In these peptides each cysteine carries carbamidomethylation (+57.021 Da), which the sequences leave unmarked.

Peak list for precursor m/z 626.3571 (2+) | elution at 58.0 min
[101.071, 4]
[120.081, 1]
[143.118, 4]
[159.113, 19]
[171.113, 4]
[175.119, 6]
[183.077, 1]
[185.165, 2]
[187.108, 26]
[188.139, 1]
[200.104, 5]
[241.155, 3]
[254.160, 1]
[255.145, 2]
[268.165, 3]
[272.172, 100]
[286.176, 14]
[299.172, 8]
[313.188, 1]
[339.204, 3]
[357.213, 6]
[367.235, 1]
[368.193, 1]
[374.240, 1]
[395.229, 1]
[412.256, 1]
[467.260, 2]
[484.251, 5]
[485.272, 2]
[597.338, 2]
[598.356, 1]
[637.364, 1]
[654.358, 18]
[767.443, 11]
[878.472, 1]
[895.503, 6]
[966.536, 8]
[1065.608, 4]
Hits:
1. SVVAQIGLPDPR | confident, 99%
PTMs: none | Formula: C55H94N16O17 | Precursor mass error: +1.1 ppm | Share of listed intensity explained: 95% | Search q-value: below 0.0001 | Measured neutral mass: 1250.700 Da | Order taken from the database: S1-V2, P9-D10
Assigned peaks: 272.17 [y2], 187.11 [b2], 159.11 [a2], 654.36 [y6], 286.18 [b3], 767.44 [y7], 966.54 [y9], 299.17 [internal-VAQ], 175.12 [y1], 895.50 [y8], 357.21 [b4], 200.10 [internal-AQ], 484.25 [y4], 171.11 [internal-VA], 1065.61 [y10], 143.12 [internal-VA-CO], 101.07 [imm(Q)], 268.17 [b3-H2O], 339.20 [b4-H2O], 485.27 [b5], 597.34 [y5], 255.15 [y2-NH3], 467.26 [b5-H2O], 412.26 [internal-VAQI], 254.16 [y2-H2O], 878.47 [y8-NH3], 313.19 [internal-AQI], 598.36 [b6], 637.36 [b7-H2O]

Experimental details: Sample: Microbacterium sp. Sample details: strain: HG3. Proteolysis was carried out with trypsin. Acquisition was done on Q Exactive HF.